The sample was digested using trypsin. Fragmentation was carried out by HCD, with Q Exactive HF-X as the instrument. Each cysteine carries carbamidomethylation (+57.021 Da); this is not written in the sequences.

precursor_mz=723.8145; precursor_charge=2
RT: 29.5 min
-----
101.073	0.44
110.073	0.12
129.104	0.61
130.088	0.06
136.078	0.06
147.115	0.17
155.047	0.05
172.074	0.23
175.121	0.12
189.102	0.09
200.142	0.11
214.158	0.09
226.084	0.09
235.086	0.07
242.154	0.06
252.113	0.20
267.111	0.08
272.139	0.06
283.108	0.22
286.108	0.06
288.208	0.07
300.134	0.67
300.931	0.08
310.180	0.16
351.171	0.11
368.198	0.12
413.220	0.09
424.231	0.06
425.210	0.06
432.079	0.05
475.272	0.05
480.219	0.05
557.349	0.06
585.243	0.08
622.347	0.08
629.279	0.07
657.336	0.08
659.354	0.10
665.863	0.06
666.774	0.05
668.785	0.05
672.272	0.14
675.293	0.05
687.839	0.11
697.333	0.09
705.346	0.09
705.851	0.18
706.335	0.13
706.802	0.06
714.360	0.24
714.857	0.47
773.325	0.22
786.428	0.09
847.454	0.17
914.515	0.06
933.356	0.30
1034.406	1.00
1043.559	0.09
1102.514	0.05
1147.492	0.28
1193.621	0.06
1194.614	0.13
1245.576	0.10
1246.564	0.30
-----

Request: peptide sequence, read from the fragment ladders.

The precursor ion at m/z 723.8145 carries charge 2+, so its neutral mass is 1445.614 Da.

With water plus a proton (19.018) as the starting point, the y ladder from the C-terminus reads:
y1 147.115: +128.097 = K
y2 310.180: +163.065 = Y
y3 425.210: +115.030 = D
y4 585.243: +160.033 = C(+57.02)
y5 672.272: +87.029 = S
y6 773.325: +101.053 = T
y7 933.356: +160.031 = C(+57.02)
y8 1034.406: +101.050 = T
y9 1147.492: +113.086 = L/I
Delta (MH+ - last y): 299.13 = a gap of unknown composition

Take a proton (1.007) as the start and read the b series from the N-terminus:
b2 172.074: +171.067 = possibly G + N
b3 300.134: +128.060 = Q
b4 413.220: +113.086 = L/I

Sequence with mass gaps: <gap 171.067>QLTCTSCDYK. Any L could be I.

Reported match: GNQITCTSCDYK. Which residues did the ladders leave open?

171.067: GN, 171.064 by calculation
Total: 1445.592 Da calculated, 1445.614 Da from the precursor.

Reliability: 99%
Marked peaks: 101.073: immonium Q | 129.104: y1-H2O | 130.088: y1-NH3 | 136.078: immonium Y | 147.115: y1 | 155.047: b2-NH3 | 172.074: b2 | 214.158: QI-CO internal | 242.154: QI internal | 272.139: a3 | 283.108: b3-NH3 | 300.134: b3 | 310.180: y2 | 413.220: b4 | 425.210: y3 | 585.243: y4 | 629.279: y10-H2O^2+ | 672.272: y5 | 773.325: y6 | 933.356: y7 | 1034.406: y8 | 1147.492: y9